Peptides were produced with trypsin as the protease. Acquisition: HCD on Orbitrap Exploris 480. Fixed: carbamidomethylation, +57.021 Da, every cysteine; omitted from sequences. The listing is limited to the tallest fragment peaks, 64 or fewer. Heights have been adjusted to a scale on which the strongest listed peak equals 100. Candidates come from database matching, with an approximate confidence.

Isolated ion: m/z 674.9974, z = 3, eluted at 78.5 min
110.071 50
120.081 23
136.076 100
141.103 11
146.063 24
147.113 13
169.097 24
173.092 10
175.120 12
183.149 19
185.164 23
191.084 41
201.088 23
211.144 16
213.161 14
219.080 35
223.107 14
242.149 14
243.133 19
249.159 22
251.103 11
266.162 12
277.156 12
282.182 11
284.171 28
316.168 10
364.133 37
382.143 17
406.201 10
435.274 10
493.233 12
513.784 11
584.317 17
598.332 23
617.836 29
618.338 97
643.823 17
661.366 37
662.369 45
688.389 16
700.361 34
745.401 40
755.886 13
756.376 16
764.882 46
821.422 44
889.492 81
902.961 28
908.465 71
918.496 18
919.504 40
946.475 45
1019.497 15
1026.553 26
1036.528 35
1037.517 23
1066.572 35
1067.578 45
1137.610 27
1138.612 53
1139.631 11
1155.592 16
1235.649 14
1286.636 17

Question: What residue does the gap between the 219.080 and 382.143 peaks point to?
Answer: Measured gap 163.063 versus residue mass 163.063: a match to tyrosine (Y).

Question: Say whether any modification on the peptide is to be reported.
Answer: Nope.

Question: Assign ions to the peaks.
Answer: 147.11 = y(1)+ +K, 284.17 = y(2)+ +H, 889.49 = y(7)+, 1026.55 = y(8)+ +H, 513.78 = y(8)++, 1155.59 = y(9)+ +E, 1286.64 = y(10)+ +M, 643.82 = y(10)++, 700.36 = y(11)++ +L, 764.88 = y(12)++ +E, 821.42 = y(13)++ +L, 902.96 = y(14)++ +Y, 946.48 = y(15)++ +S, 219.08 = b(2)+ +MS, 382.14 = b(3)+ +Y, 266.16 = y(2)-H2O+, 755.89 = y(12)-H2O++, 756.38 = y(12)-NH3++, 364.13 = b(3)-H2O+, 191.08 = a(2)+, 223.11 = int. SY-CO, 243.13 = int. LE, 249.16 = int. YL-CO, 251.10 = int. SY, 277.16 = int. YL, 110.07 = immonium H, 120.08 = immonium F, 136.08 = immonium Y

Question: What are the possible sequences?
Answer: MSYLELMEHPFFTLHK
Estimated probability: 99%
Close rivals: -